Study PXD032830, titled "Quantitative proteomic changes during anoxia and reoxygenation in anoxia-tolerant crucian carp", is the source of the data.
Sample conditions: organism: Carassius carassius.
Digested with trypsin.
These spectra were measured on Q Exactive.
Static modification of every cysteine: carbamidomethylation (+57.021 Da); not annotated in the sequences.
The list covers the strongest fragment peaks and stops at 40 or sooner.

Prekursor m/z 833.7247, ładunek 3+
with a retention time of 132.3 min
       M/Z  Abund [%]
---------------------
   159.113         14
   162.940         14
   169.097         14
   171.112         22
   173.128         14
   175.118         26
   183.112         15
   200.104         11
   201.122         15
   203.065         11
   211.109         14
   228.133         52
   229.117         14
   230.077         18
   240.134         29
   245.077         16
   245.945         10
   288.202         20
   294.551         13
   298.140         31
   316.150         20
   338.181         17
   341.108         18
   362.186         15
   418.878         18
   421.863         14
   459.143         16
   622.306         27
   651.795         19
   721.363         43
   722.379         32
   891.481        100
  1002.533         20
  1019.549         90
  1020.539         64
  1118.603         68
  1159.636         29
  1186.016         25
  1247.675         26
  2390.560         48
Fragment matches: 891.481: y7, 1118.603: y9, 298.140: int SVE-H2O, 622.306: y4, 175.118: y1, 171.112: b2, 316.150: int SVE, 338.181: y2
Peptide: GIEDNYDSVEMQVQGIVFHYR
Chance of being right: 0.90
Elemental formula: C110H163N29O36S; Calculated mass: 2498.1536 Da; Share of listed intensity explained: 29%; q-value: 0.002; Cleavage: one end was not made by the enzyme; Residues the ladder does not order: G1-I2, E3-Q12, V13-Q14, G15-V17, F18-H19